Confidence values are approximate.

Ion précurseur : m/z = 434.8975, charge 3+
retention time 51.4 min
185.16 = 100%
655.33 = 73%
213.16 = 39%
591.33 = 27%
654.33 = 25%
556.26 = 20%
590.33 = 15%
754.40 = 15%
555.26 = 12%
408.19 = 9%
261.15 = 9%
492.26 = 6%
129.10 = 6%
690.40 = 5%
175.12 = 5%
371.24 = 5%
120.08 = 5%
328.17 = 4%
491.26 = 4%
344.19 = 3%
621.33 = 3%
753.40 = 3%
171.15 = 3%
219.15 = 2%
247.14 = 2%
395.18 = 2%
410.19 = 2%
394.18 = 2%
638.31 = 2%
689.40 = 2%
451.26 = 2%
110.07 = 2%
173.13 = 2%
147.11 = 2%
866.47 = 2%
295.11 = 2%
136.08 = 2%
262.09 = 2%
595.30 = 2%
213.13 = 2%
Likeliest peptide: LGEHSLSQLYR
Confidence in the match: more likely than not
Observed mass: 1301.671 Da
Ion assignments: 110.07 imm. H; 136.08 imm. Y; 175.12 y1; 451.26 y3; 595.30 y10(2+); 866.47 y7
Apparently also in the isolation window: LVVFM(+15.99)NK, 2+, precursor 433.74. Ions: 147.11 y1; 213.16 b2; 261.15 y2; 408.19 y3; 555.26 y4; 654.33 y5; 753.40 y6

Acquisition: The proteins underwent trypsin digestion. Spectra from Orbitrap Exploris 480, fragmentation method HCD.